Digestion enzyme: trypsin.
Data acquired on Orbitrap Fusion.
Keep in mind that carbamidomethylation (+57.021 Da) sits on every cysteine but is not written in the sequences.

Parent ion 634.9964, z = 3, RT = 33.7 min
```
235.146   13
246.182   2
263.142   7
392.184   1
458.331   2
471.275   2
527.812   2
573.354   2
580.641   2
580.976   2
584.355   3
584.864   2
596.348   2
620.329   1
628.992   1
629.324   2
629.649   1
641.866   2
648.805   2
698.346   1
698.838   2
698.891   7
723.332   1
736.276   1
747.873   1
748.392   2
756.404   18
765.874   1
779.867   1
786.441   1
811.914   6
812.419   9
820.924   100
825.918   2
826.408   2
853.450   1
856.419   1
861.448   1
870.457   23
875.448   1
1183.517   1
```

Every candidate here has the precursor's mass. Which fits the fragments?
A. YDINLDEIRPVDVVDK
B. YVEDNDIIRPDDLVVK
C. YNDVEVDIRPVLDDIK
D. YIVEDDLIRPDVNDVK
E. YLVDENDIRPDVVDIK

Answer: B
A count of matched b and y ions gives 3 for A, 16 for B, 2 for C, 2 for D and 4 for E.

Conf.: 0.98
Peak identities: 235.146 a2; 246.182 y2; 263.142 b2; 392.184 b3; 458.331 y4; 471.275 y8++; 527.812 y9++; 573.354 y5; 580.641 y15+++; 580.976 y15+++ isotope; 584.355 y10++; 628.992 parent-H2O+++; 629.324 parent-NH3+++; 641.866 y11++; 698.891 y12++; 723.332 b12++; 736.276 b6; 756.404 y13++; 779.867 b13++; 811.914 y14-H2O++; 812.419 y14-NH3++; 820.924 y14++; 861.448 y15-H2O++; 870.457 y15++